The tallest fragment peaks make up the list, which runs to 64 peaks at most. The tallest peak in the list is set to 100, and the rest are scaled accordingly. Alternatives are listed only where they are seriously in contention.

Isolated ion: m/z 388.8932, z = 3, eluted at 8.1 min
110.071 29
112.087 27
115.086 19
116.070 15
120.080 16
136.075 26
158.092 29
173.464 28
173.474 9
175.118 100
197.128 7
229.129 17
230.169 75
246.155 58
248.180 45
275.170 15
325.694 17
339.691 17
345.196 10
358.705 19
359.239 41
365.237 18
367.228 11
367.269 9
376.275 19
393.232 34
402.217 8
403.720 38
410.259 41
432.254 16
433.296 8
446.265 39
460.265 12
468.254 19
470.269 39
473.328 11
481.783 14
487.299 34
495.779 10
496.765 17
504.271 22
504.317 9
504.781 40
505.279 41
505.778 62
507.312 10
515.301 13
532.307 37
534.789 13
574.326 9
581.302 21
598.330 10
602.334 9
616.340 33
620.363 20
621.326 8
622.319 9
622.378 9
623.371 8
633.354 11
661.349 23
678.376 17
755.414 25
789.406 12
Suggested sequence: [+229.1629]-YREQIAR
Match confidence: 65%
Runners-up: [+229.1629]-YREQLAR, probability 35%
These differ only by I and L, which have the same mass.
Precursor neutral mass: 1163.658 Da
Annotation, taking the likeliest candidate:
175.118: y1
230.169: intact tag
246.155: y2
359.239: y3
470.269: y4-NH3
403.720: b4^2
532.307: b2-NH3
487.299: y4
393.232: b1
616.340: y5
158.092: y1-NH3
112.087: immonium R-NH3
136.075: immonium Y
755.414: y6-NH3
661.349: b3-NH3
365.237: a1
229.129: y2-NH3
339.691: b3^2
678.376: b3
275.170: b2^2
789.406: b4-NH3
460.265: b5^2
598.330: y5-H2O
495.779: b6^2

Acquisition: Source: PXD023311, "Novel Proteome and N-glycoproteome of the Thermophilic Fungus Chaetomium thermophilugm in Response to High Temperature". Source organism: Thermochaetoides thermophila. Sample details: strain: CGMCC 3.17990; material: mycelium; medium: CCM medium; time: 3 days growth; temperature: 30, 50 and 55 °C mixed in one TMT set; fraction: 9. Digestion protease: trypsin. Precursors were fragmented using HCD; instrument: Q Exactive Plus.